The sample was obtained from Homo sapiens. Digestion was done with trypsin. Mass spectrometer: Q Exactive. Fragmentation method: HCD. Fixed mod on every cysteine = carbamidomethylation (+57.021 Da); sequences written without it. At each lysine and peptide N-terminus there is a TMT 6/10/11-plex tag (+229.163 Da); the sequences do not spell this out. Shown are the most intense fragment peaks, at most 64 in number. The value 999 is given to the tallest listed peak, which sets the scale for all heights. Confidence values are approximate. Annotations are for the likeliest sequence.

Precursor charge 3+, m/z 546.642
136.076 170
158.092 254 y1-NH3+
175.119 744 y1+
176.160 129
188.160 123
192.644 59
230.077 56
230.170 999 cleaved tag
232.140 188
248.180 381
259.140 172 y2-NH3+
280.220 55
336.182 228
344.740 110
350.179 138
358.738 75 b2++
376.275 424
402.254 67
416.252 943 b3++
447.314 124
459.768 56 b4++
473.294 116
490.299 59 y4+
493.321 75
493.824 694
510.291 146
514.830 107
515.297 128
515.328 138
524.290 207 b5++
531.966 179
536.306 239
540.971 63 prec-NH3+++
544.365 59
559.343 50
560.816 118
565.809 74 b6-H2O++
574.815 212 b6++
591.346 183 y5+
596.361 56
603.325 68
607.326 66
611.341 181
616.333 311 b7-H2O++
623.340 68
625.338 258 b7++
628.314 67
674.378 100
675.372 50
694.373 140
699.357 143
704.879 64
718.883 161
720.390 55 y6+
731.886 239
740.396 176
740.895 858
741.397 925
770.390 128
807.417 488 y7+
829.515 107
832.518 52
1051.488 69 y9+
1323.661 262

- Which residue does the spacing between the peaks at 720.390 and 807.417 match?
  The interval measures 87.027 and matches serine (S), residue mass 87.032.

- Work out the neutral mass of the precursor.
  By the relation M = (m/z − 1.00728) × 3, M is 1636.904 Da.

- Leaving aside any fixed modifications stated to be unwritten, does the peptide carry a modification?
  Yes; deamidation on N3.

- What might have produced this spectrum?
  KEN(deam)SETTLTR 0.99

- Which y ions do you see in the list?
  y1, y4, y5, y6, y7 and y9.